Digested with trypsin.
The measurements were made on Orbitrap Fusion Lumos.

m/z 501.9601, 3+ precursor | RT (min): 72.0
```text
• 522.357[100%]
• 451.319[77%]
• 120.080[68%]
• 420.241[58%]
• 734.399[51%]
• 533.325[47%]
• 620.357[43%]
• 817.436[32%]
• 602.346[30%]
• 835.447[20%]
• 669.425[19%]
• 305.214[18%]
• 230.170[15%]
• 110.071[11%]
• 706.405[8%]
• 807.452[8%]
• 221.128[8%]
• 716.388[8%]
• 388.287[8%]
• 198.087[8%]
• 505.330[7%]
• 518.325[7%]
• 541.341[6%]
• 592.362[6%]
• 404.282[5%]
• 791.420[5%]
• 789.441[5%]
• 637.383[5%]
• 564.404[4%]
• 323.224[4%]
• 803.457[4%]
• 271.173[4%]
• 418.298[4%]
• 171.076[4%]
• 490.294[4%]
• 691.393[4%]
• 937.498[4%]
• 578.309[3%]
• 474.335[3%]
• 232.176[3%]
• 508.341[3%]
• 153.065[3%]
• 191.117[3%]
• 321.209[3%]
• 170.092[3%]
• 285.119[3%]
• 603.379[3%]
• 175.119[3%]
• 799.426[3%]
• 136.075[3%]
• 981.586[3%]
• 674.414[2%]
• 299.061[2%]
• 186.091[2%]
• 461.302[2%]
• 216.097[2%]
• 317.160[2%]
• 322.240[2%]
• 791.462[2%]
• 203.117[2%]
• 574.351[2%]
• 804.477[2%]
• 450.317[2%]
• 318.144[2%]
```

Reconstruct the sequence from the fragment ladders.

The precursor appears at m/z 501.9601 with charge 3+; its neutral mass is 1502.858 Da.

The y-ion series, read from the C-terminus, with a start of 19.018 (water plus a proton):
y1 451.319: +432.301 = K(+304.21)
y2 522.357: +71.038 = A
y3 669.425: +147.068 = F
Final y -> MH+: 834.44 = a gap, not read here

The b ladder begins at 1.007 (a proton) and is read from the N-terminus:
b1 420.241: +419.234 = D with the terminal +304.21
b2 533.325: +113.084 = L/I
b3 620.357: +87.032 = S
b4 734.399: +114.042 = N
b5 835.447: +101.048 = T
Gap from the last b ion to MH+ - H2O: 650.41 = a gap, not read here

Matched to [TMTpro]-DLSNTFAK[TMTpro], 1502.859 Da calc. These steps cannot tell L from I.

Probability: 0.99
Identified fragments: 522.357 is y2, 451.319 is y1, 120.080 is immonium F, 420.241 is b1, 734.399 is b4, 533.325 is b2, 620.357 is b3, 817.436 is b5-H2O, 602.346 is b3-H2O, 835.447 is b5, 669.425 is y3, 305.214 is tag ion, 706.405 is a4, 807.452 is a5, 716.388 is b4-H2O, 198.087 is internal-NT-H2O, 505.330 is a2, 592.362 is a3, 216.097 is internal-NT